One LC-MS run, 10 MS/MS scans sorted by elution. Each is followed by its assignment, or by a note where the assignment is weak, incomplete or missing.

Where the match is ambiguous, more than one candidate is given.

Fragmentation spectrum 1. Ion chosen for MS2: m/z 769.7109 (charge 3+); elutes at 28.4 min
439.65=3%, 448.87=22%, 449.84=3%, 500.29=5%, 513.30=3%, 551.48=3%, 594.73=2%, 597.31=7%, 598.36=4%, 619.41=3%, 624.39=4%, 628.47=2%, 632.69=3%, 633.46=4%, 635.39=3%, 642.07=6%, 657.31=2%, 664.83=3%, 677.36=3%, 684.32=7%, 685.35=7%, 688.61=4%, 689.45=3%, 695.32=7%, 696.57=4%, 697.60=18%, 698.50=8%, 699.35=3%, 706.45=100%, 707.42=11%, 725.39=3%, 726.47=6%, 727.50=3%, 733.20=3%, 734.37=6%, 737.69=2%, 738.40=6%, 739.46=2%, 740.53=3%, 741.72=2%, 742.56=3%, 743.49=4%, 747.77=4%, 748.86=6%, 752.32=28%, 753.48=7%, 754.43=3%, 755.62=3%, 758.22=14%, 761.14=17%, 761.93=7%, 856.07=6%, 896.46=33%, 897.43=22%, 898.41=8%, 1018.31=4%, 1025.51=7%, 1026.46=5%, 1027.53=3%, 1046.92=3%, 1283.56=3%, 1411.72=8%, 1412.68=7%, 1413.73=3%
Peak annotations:
500.29: y_4
597.31: y_5 +P
684.32: y_6 +S
896.46: y_8 +PD
448.87: y_8(2+)
1025.51: y_9 +E
594.73: y_10(2+) +Y
1411.72: b_12
706.45: b_12(2+)
697.60: b_12-H2O(2+)
598.36: y_5+i
897.43: y_8+i
1026.46: y_9+i
1412.68: b_12+i
Best match: TVFQQGTQQTYEPDSPPEVR (prob. 90%)
Molecular formula: C100H151N27O36
Matched intensity: 49%
Cleavages seen: 6 of 19
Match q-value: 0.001
Termini: one end was not made by the enzyme

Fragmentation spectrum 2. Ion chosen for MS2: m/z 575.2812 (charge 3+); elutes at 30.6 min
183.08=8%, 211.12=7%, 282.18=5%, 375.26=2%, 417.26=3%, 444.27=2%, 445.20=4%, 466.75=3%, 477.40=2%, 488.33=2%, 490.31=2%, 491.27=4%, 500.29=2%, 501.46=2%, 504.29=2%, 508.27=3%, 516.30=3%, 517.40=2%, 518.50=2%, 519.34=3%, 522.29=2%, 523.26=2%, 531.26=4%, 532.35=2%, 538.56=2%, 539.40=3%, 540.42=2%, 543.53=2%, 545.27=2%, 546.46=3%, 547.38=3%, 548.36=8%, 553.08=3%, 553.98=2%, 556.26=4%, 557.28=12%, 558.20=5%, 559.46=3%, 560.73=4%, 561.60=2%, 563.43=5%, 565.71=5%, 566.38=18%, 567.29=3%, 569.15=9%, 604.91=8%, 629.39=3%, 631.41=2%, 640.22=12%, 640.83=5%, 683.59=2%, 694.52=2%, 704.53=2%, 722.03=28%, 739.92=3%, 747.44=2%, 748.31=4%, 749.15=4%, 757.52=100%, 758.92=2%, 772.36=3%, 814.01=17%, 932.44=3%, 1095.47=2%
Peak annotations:
772.36: y_7
932.44: y_8 +C[+57.0215]
466.75: y_8(2+)
1095.47: y_9 +Y
548.36: y_9(2+)
604.91: y_10(2+) +L
640.22: y_11(2+) +A
722.03: y_12(2+) +Y
757.52: y_13(2+) +A
814.01: y_14(2+) +L
211.12: b_2 +PL
282.18: b_3 +A
445.20: b_4 +Y
516.30: b_5 +A
629.39: b_6 +L
739.92: b_13(2+)
183.08: a_2
569.15: precursor-H2O(3+)
Best match: PLAYALYC[+57.0215]GHTAC[+57.0215]VK (prob. 99%)
Molecular formula: C77H118N20O21S2
Matched intensity: 60%
Cleavages seen: 9 of 14
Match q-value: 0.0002
Termini: one end was not made by the enzyme

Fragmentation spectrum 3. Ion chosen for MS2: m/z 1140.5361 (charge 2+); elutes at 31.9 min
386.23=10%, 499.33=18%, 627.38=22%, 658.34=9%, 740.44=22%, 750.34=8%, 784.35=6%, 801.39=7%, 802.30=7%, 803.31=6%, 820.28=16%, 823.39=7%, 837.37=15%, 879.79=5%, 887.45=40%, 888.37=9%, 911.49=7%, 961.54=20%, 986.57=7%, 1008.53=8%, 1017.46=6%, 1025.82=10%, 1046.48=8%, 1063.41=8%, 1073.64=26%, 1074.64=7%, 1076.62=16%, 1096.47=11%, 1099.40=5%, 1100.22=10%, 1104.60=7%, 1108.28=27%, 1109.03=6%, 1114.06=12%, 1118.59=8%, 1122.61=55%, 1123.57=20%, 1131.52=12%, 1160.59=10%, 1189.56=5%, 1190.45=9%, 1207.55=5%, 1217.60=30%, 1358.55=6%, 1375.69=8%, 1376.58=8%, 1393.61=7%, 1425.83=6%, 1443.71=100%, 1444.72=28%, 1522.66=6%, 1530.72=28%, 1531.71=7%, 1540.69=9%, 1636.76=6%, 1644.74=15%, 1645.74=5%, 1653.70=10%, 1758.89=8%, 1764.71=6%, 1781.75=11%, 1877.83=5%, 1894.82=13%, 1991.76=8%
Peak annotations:
386.23: y_3 +NPR
499.33: y_4 +L
627.38: y_5 +Q
740.44: y_6 +L
887.45: y_7 +M[+15.9949]
986.57: y_8 +V
1076.62: y_19(2+)
1393.61: b_13
1540.69: b_14 +M[+15.9949]
1653.70: b_15 +L
1781.75: b_16 +Q
1894.82: b_17 +L
1375.69: b_13-H2O
1376.58: b_13-NH3
1522.66: b_14-H2O
1636.76: b_15-NH3
1764.71: b_16-NH3
1877.83: b_17-NH3
1131.52: precursor-H2O(2+)
888.37: y_7+i
Best match: QEYNNSPEGSSTVM[+15.9949]LQLNPR (prob. 80%); else QEYNNSPEGSTSVM[+15.9949]LQLNPR (prob. 10%)
The peaks leave doubt about the order of one residue pair.

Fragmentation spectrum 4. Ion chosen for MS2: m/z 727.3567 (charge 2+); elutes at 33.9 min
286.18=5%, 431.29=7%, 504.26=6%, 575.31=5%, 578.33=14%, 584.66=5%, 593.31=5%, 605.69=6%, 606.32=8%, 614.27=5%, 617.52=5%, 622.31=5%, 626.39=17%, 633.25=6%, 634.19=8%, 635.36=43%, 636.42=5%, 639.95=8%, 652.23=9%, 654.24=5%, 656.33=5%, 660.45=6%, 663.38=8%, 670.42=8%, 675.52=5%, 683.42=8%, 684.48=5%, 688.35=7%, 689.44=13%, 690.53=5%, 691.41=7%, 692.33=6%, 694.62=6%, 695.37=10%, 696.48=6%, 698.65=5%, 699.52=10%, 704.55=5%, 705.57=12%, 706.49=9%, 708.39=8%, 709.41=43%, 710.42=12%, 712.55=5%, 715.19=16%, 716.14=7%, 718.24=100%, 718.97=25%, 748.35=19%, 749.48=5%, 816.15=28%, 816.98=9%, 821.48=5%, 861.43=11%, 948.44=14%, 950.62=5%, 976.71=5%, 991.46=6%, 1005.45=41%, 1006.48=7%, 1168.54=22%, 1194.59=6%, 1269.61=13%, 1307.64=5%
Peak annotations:
504.26: y_4
633.25: y_5 +E
748.35: y_6 +D
861.43: y_7 +L
948.44: y_8 +S
1005.45: y_9 +G
1168.54: y_10 +Y
1269.61: y_11 +T
635.36: y_11(2+)
286.18: b_3 +ALT
593.31: b_6 +YGS
821.48: b_8 +LD
1194.59: b_11 +EED
1307.64: b_12 +L
626.39: y_11-H2O(2+)
575.31: b_6-H2O
688.35: b_7-H2O
718.24: precursor-H2O(2+)
749.48: y_6+i
1006.48: y_9+i
Best match: ALTYGSLDEEDLK (prob. 99%)
Molecular formula: C63H100N14O25
Matched intensity: 46%
Cleavages seen: 10 of 12
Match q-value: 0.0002
Termini: one end was not made by the enzyme

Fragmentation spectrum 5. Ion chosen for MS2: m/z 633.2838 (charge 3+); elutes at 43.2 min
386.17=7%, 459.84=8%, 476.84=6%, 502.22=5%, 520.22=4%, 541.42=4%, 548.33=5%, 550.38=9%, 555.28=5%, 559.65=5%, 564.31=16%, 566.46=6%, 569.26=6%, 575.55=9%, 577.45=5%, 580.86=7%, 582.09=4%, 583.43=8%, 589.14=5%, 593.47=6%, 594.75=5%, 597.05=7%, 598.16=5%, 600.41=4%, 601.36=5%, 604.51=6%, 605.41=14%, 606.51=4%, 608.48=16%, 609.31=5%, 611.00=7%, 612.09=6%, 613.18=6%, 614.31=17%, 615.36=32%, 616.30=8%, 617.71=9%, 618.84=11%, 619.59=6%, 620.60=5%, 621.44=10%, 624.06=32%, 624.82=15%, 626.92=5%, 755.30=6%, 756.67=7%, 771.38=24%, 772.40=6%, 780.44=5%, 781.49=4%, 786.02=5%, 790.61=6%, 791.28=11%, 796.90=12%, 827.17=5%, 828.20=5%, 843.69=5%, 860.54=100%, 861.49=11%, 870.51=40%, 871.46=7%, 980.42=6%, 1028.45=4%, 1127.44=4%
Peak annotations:
771.38: y_6
796.90: y_13(2+)
870.51: y_14(2+) +F
980.42: b_9
1127.44: b_10 +F
564.31: b_10(2+)
755.30: b_13(2+) +PRE
860.54: b_15(2+) +PI
772.40: y_6+i
Best match: SAFDMSHGFFPREPIC[+57.0215] (prob. 90%)
Molecular formula: C85H120N22O24S2
Matched intensity: 33%
Cleavages seen: 6 of 15
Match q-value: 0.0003
Termini: one end was not made by the enzyme

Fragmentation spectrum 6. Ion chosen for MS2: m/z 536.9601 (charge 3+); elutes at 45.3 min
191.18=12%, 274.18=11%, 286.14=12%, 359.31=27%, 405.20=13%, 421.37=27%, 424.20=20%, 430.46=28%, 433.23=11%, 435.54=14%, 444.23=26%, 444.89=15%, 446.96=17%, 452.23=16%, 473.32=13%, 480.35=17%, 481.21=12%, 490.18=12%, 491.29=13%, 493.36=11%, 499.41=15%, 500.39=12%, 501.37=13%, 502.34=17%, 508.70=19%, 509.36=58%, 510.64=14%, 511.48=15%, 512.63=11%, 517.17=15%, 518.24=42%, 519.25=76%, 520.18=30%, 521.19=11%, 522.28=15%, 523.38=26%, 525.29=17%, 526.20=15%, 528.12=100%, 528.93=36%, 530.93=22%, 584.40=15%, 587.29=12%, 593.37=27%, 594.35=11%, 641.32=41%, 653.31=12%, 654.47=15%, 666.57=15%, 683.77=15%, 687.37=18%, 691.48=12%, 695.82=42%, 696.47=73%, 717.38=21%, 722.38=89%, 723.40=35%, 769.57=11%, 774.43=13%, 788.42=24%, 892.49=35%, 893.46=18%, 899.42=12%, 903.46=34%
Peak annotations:
593.37: y_5
722.38: y_6 +E
892.49: y_8 +GL
446.96: y_8(2+)
695.82: y_12(2+)
769.57: y_13(2+) +F
717.38: b_6
359.31: b_6(2+)
774.43: b_7 +G
444.23: b_8(2+) +L
508.70: b_9(2+) +E
191.18: a_2
594.35: y_5+i
723.40: y_6+i
893.46: y_8+i
Best match: AFKELQGLEDFIAK (prob. 99%)
Molecular formula: C75H117N17O22
Matched intensity: 27%
Cleavages seen: 6 of 13
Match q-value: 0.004
Termini: one end was not made by the enzyme

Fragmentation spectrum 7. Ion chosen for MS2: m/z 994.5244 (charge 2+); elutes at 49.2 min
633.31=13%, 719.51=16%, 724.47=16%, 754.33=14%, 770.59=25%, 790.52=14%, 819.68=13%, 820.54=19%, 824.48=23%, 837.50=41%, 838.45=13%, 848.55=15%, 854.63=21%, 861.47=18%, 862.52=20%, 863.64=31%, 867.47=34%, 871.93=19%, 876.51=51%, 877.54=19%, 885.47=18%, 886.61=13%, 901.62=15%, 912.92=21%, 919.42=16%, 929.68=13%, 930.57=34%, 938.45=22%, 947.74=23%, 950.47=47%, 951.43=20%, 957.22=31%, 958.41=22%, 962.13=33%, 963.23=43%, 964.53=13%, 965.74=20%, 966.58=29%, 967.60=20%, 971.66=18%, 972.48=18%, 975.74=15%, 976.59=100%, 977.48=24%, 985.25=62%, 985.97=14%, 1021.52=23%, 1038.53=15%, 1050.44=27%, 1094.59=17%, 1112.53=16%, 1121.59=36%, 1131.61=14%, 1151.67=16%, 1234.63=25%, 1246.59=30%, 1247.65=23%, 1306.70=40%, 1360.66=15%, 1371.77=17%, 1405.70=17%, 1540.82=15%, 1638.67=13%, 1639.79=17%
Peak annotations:
633.31: y_5
837.50: y_7 +GF
950.47: y_8 +L
1021.52: y_9 +A
1306.70: y_12 +GEV
1405.70: y_13 +V
1038.53: b_11
1151.67: b_12 +L
985.25: precursor-H2O(2+)
838.45: y_7+i
951.43: y_8+i
Best match: LQAAAQVGEVALGFWGQDK (prob. 80%)

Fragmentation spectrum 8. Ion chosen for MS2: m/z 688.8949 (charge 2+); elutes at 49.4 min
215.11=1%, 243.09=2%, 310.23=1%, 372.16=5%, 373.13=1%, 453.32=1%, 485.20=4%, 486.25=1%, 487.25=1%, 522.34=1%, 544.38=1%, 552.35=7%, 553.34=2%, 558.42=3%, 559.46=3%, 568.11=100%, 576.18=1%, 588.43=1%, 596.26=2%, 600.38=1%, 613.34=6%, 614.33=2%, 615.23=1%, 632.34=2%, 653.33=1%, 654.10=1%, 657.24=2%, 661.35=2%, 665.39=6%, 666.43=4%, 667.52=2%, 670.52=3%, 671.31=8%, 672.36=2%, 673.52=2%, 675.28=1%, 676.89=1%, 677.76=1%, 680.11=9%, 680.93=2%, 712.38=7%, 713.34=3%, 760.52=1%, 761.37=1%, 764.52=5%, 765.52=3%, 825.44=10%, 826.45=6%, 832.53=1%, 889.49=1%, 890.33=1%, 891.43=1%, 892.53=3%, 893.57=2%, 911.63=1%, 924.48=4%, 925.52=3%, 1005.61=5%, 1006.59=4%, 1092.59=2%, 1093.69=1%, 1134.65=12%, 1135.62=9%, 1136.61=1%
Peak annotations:
372.16: y_3 +SEH
485.20: y_4 +L
613.34: y_5 +Q
712.38: y_6 +V
825.44: y_7 +L
924.48: y_8 +V
1134.65: y_10 +PL
568.11: y_10(2+)
243.09: b_2 +LE
552.35: b_5 +PLV
665.39: b_6 +L
764.52: b_7 +V
892.53: b_8 +Q
1005.61: b_9 +L
680.11: precursor-H2O(2+)
373.13: y_3+i
486.25: y_4+i
553.34: b_5+i
614.33: y_5+i
713.34: y_6+i
765.52: b_7+i
826.45: y_7+i
893.57: b_8+i
925.52: y_8+i
1006.59: b_9+i
1135.62: y_10+i
Best match: LEPLVLVQLSEH (prob. 99%)
Molecular formula: C63H105N15O19
Matched intensity: 78%
Cleavages seen: 7 of 11
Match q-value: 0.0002
Termini: one end was not made by the enzyme

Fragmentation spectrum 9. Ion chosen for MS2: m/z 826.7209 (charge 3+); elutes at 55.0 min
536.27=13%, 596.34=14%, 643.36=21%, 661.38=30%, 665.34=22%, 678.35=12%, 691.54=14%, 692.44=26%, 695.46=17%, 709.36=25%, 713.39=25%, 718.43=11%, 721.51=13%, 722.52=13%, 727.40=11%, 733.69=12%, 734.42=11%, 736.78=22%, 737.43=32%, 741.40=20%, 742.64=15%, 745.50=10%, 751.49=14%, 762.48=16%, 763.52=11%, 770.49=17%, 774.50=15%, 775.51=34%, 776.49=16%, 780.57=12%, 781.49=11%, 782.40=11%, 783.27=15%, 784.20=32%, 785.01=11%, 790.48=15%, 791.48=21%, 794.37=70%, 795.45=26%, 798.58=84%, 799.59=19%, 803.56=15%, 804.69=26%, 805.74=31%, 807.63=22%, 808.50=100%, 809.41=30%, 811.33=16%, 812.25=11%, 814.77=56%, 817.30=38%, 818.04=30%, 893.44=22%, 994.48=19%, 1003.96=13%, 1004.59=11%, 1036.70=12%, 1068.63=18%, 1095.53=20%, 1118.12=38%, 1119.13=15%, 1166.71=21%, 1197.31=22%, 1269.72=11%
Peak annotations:
536.27: y_4
665.34: y_5 +E
794.37: y_6 +E
893.44: y_7 +V
994.48: y_8 +T
1095.53: y_9 +T
678.35: y_11(2+) +FL
692.44: b_12(2+)
1036.70: b_18(2+)
1166.71: b_20(2+) +LM[+15.9949]
795.45: y_6+i
Best match: GSTSYHDFLDFLTTVEEELM[+15.9949]K (prob. 90%)
Molecular formula: C110H164N24O39S
Matched intensity: 18%
Cleavages seen: 9 of 20
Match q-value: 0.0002
Termini: one end was not made by the enzyme

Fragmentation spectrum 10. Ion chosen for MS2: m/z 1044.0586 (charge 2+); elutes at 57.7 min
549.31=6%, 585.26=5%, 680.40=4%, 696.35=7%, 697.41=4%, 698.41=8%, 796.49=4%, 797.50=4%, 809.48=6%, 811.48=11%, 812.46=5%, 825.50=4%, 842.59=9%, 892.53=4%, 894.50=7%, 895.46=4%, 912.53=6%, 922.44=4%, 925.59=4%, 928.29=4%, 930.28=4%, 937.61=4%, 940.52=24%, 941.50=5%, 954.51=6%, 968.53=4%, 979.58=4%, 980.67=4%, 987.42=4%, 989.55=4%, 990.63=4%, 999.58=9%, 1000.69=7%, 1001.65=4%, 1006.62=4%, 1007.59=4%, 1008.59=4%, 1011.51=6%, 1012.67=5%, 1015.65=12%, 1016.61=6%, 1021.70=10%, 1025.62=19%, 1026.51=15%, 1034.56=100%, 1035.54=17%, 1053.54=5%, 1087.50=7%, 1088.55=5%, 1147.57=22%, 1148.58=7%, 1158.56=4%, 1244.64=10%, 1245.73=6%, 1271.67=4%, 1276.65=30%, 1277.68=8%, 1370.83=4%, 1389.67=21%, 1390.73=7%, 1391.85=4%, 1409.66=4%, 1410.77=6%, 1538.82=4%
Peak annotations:
549.31: y_4
696.35: y_5 +F
809.48: y_6 +L
937.61: y_7 +Q
1034.56: y_8 +P
1147.57: y_9 +I
1276.65: y_10 +E
1389.67: y_11 +I
585.26: b_5
698.41: b_6 +I
811.48: b_7 +I
940.52: b_8 +E
1053.54: b_9 +I
1538.82: b_13
680.40: b_6-H2O
922.44: b_8-H2O
912.53: a_8
1025.62: a_9
697.41: y_5+i
812.46: b_7+i
941.50: b_8+i
1035.54: y_8+i
1148.58: y_9+i
1277.68: y_10+i
1390.73: y_11+i
Best match: LVEQDIIEIPQLFC[+57.0215]LEK (prob. 99%)
Molecular formula: C95H155N21O29S
Matched intensity: 61%
Cleavages seen: 9 of 16
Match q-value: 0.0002
Termini: one end was not made by the enzyme

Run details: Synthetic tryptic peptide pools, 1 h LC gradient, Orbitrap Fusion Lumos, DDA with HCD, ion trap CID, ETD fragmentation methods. The sample: run type: standard; material: synthetic tryptic peptide pool. Fragmentation method: CID. The fragment scans are low resolution (about ±0.5 m/z). Origin: chemical peptide synthesis.